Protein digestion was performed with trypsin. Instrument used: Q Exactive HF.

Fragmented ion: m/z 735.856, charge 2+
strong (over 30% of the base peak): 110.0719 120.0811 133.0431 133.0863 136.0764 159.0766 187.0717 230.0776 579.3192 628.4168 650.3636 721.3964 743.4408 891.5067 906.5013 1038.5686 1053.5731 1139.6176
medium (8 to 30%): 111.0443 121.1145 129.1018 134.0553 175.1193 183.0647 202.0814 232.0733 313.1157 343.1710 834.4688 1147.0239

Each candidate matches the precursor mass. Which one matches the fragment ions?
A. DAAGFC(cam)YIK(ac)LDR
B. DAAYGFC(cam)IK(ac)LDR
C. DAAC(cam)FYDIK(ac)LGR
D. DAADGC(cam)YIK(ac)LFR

Answer: C (DAAC(cam)FYDIK(ac)LGR). A count of matched b and y ions gives 2 for A, 2 for B, 6 for C and 2 for D.

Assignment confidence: 0.99
Peak annotations: 175.12 (y1+), 628.42 (y5+), 743.44 (y6+), 906.50 (y7+), 1053.57 (y8+), 187.07 (b2+), 159.08 (a2+), 120.08 (immonium F), 133.04 (immonium C(cam)), 136.08 (immonium Y)